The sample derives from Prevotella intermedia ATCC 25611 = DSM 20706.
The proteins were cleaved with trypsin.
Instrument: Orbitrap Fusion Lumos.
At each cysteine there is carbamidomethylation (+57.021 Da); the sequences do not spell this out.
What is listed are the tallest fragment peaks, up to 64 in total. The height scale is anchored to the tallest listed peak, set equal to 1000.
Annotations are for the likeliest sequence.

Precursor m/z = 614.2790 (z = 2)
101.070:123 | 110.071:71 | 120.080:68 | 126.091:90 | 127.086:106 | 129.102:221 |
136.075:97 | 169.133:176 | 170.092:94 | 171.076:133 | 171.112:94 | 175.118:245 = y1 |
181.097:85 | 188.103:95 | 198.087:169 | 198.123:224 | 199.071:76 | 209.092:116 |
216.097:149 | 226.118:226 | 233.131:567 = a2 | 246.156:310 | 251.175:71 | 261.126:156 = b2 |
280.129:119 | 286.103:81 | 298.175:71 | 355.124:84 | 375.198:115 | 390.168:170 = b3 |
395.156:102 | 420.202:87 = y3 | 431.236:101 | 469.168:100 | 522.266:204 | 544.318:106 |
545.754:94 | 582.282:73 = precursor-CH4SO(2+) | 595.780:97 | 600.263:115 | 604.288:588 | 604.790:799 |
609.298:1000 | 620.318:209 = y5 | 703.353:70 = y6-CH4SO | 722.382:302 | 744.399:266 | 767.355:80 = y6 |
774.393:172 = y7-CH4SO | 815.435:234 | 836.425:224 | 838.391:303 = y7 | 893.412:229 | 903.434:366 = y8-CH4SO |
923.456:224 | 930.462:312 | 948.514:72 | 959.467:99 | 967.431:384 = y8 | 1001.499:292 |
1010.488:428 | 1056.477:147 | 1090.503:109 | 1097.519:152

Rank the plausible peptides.
* M[Oxidation]IEAM[Oxidation]TVNMR (confidence 99%)
Likely co-fragmented peptide: QSSSNISFEAR [z=2] - b2 216.097, y2 246.156, y3 375.198, y4 522.266, y5 609.298, y6 722.382, y7 836.425, y8 923.456, y9 1010.488, y10 1097.519